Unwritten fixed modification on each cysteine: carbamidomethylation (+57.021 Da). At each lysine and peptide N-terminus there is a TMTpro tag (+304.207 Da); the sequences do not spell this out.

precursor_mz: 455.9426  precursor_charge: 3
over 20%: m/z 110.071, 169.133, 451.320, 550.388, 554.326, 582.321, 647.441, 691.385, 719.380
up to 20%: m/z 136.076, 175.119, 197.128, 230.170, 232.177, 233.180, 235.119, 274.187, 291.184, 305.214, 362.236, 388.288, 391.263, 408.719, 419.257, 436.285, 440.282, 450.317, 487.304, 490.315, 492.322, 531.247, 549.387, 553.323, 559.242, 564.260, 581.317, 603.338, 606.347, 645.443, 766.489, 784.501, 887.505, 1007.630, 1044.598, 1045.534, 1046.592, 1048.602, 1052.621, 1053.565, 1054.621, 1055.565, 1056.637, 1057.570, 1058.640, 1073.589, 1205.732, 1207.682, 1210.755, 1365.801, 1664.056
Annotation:
451.32: y1 +K
550.39: y2 +V
647.44: y3 +P
784.50: y4 +H
362.24: b1 +G
419.26: b2 +G
582.32: b3 +Y
719.38: b4 +H
408.72: b5^2 +P
766.49: y4-H2O
391.26: a2
554.33: a3
691.39: a4
169.13: int PV-CO
197.13: int PV
235.12: int HP
110.07: H immonium
136.08: Y immonium
305.21: cleaved tag
Proposed peptide: GGYHPVK
Confidence: high, 99%
Could also be: none close
Calculated mass: 1364.8062 Da
Precursor error: -0.1 ppm
Matched intensity: 81%
Bond coverage: 6 of 6
Neutral mass: 1364.806 Da

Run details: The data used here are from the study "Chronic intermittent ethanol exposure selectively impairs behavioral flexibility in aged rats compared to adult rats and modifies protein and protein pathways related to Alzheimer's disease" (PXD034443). Sample origin: Rattus norvegicus. Sample conditions: material: hippocampus; time: young adult (8 weeks old at start); tmt mix: ethanol gavage and water gavage rats; fraction: 8. The digest was prepared with trypsin. For these measurements the instrument was Q Exactive HF.